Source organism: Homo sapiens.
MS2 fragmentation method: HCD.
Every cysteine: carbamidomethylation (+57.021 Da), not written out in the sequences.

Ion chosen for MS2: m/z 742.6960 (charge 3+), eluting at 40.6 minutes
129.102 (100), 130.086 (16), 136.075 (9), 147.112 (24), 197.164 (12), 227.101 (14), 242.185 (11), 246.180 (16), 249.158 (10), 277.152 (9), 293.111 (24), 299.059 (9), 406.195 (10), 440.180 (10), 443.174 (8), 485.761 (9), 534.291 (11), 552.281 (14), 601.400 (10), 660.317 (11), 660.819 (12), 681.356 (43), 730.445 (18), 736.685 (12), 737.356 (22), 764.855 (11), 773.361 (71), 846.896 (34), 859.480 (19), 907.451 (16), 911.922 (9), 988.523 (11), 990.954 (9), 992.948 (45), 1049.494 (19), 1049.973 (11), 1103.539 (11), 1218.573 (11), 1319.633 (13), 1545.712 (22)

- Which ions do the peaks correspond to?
  129.102 (y1-H2O), 130.086 (y1-NH3), 136.075 (immonium Y), 147.112 (y1), 227.101 (internal PE), 242.185 (b2), 246.180 (y2), 249.158 (internal IY-CO), 277.152 (internal IY), 293.111 (internal YE), 406.195 (internal IYE), 440.180 (internal YEF), 443.174 (internal PETD), 485.761 (y8-H2O²⁺), 534.291 (b4), 552.281 (y9²⁺), 601.400 (y5), 660.317 (y11²⁺), 660.819 (y11²⁺ M+1), 681.356 (b5), 730.445 (y6), 736.685 (prec-H2O³⁺), 764.855 (y13-NH3²⁺), 773.361 (y13²⁺), 846.896 (y14²⁺), 859.480 (y7), 907.451 (b7), 988.523 (y8), 990.954 (b16²⁺), 992.948 (y16²⁺), 1049.494 (y17²⁺), 1103.539 (y9), 1218.573 (y10), 1319.633 (y11), 1545.712 (y13)

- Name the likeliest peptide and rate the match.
  KIYEFPETDDEEENKLVK (confidence 99%)

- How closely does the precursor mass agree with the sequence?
  m/z calculated: 742.6986. Resulting error: -3.5 ppm.